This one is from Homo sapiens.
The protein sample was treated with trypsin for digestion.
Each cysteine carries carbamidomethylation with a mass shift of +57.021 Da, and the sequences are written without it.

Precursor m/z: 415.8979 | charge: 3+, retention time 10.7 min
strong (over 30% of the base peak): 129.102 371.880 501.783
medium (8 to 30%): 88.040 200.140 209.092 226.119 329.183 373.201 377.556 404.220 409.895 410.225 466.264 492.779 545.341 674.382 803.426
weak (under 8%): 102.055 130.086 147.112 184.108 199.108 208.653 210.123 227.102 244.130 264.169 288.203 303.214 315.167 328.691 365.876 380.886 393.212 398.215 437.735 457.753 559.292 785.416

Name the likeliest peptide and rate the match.
- DKAKEEELRK, 0.99

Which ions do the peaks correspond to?
88.040 is a1 | 102.055 is E immonium | 129.102 is y1-H2O | 130.086 is y1-NH3 | 147.112 is y1 | 200.140 is y3-NH3++ | 208.653 is y3++ | 226.119 is b2-H2O | 227.102 is b2-NH3 | 244.130 is b2 | 264.169 is y4-H2O++ | 303.214 is y2 | 315.167 is b3 | 328.691 is y5-H2O++ | 329.183 is y5-NH3++ | 377.556 is y9+++ | 393.212 is y6-H2O++ | 409.895 is precursor-H2O+++ | 410.225 is precursor-NH3+++ | 457.753 is y7-NH3++ | 466.264 is y7++ | 492.779 is y8-H2O++ | 501.783 is y8++ | 545.341 is y4 | 674.382 is y5 | 785.416 is y6-H2O | 803.426 is y6